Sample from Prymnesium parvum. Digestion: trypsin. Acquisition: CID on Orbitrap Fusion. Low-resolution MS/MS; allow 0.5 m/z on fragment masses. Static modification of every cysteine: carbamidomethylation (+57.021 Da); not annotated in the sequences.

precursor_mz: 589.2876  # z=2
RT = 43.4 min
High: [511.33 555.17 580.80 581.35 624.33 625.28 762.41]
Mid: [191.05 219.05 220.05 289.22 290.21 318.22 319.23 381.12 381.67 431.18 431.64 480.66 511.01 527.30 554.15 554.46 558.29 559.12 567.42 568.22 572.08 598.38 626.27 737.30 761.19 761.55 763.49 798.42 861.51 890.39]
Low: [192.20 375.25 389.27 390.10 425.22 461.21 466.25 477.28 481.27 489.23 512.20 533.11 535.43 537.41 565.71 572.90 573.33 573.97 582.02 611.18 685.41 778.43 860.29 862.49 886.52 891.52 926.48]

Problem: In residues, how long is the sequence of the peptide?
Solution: 11 residues.

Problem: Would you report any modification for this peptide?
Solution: No.

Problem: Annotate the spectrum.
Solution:
191.05 → a_2
219.05 → b_2
289.22 → y_3
318.22 → b_3
381.12 → y_7++
389.27 → a_4
431.18 → y_8++
480.66 → y_9++
554.46 → b_5
567.42 → y_5
624.33 → y_6
761.55 → y_7
861.51 → a_8

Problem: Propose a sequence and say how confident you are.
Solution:
1. AFVVHGYDGGR (99%)

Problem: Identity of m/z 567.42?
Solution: m/z 567.42 is due to y_5, that is, the last 5 residues (YDGGR), charge 1+.

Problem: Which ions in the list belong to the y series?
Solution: y3, y5, y6, y7, y8 and y9.

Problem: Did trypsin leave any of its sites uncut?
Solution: No, none.